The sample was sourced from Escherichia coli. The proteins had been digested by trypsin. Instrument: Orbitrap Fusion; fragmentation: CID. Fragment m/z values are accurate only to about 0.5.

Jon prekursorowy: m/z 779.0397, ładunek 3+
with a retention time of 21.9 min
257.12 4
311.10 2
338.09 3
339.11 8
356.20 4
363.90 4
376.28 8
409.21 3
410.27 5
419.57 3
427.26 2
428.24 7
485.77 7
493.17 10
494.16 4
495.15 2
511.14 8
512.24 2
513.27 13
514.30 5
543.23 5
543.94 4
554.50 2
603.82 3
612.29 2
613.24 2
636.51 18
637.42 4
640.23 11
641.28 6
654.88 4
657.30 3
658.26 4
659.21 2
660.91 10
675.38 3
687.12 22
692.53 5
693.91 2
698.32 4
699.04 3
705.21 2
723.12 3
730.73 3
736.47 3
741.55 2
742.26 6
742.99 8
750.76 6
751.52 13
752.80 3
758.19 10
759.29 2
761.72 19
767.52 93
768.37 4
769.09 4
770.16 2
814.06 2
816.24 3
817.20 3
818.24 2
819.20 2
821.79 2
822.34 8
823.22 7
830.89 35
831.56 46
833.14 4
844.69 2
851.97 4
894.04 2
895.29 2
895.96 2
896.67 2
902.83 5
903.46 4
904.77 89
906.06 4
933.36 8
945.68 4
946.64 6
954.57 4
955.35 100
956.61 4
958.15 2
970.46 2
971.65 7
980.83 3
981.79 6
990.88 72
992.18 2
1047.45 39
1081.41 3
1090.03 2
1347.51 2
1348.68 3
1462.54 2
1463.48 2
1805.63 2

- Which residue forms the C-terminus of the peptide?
  Lysine, K.

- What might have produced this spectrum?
  QNLATFC[Carbamidomethyl]QTWDDENVHK[TMT6plex]
Estimated probability: 0.99
Not ruled out: nothing close

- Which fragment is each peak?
  955.35 y13^2; 904.77 y12^2; 990.88 y14^2; 1047.45 y15^2; 830.89 y11^2; 687.12 y9^2; 636.51 y8^2; 513.27 y2; 660.91 y14^3; 376.28 y1; 339.11 b3-NH3; 485.77 y6^2; 410.27 b4-NH3; 514.30 y2 iso1; 356.20 b3; 409.21 b4-H2O; 675.38 b6; 657.30 b6-H2O; 970.46 y6; 427.26 b4

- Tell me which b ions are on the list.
  b3, b4 and b6.

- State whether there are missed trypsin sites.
  None present.

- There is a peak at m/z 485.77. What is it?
  The signal at m/z 485.77 is annotated y6^2: the last 6 residues (DENVHK), charge 2+.